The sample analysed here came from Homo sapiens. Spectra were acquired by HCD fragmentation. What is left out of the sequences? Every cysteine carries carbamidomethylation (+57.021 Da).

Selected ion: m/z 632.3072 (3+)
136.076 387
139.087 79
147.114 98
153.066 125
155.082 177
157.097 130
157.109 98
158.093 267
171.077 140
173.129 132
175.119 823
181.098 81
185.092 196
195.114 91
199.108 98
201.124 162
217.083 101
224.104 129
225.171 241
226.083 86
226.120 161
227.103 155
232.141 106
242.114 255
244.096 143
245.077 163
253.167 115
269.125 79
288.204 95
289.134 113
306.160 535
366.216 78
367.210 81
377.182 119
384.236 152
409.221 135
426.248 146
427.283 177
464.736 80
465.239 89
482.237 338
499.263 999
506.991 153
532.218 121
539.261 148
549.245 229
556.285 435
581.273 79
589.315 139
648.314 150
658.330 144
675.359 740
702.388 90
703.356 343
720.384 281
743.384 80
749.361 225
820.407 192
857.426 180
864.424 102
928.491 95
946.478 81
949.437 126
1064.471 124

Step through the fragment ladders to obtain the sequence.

Precursor m/z 632.3072, charge 3+, neutral mass 1893.900 Da.

Here is the y series, read from the C-terminus and starting from water plus a proton (19.018):
y1 175.119: +156.101 = R
y2 306.160: +131.041 = M
y4 549.245: +243.085 = a gap that could be D + Q, or E + N, or G + W
y5 648.314: +99.069 = V
y6 749.361: +101.047 = T
y7 820.407: +71.046 = A
y8 949.437: +129.030 = E
y9 1064.471: +115.034 = D
Beyond the last y ion, up to the whole peptide (MH+): 830.44 = a gap of unknown composition

Start at 1.007 (a proton) and follow the b series from the N-terminus:
b(n) 384.236: +383.229 = a gap of unknown composition
b(n) 499.263: +115.027 = D
b(n) 556.285: +57.022 = G
b(n) 703.356: +147.071 = F
b(n) 946.478: +243.122 = a gap that could be D + K, or R + S

Between the cleavages of b 703.356 and y 1064.471, by the precursor mass: 128.09 = K

The steps fix <gap 383.229>DGFKDEATV<gap 243.085>MR, where a mass stands for residues that they leave open.

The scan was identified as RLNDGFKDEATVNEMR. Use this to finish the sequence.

Gap 383.229 -> RLN (383.228)
Gap 243.085 -> NE (243.086)
Total: 1893.900 Da calculated, 1893.900 Da from the precursor.

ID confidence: 99%
Marked peaks:
175.119	y1 +R
306.160	y2 +M
549.245	y4 +NE
648.314	y5 +V
749.361	y6 +T
820.407	y7 +A
949.437	y8 +E
1064.471	y9 +D
384.236	b3 +RLN
499.263	b4 +D
556.285	b5 +G
703.356	b6 +F
946.478	b8 +KD
157.109	y1-H2O
158.093	y1-NH3
289.134	y2-NH3
532.218	y4-NH3
253.167	b2-NH3
367.210	b3-NH3
482.237	b4-NH3
539.261	b5-NH3
464.736	b8-H2O++
675.359	a6
173.129	int(TV-CO)
201.124	int(TV)
217.083	int(DE-CO)
226.083	int(NE-H2O)
244.096	int(NE)
245.077	int(DE)
465.239	b8-H2O++ isotope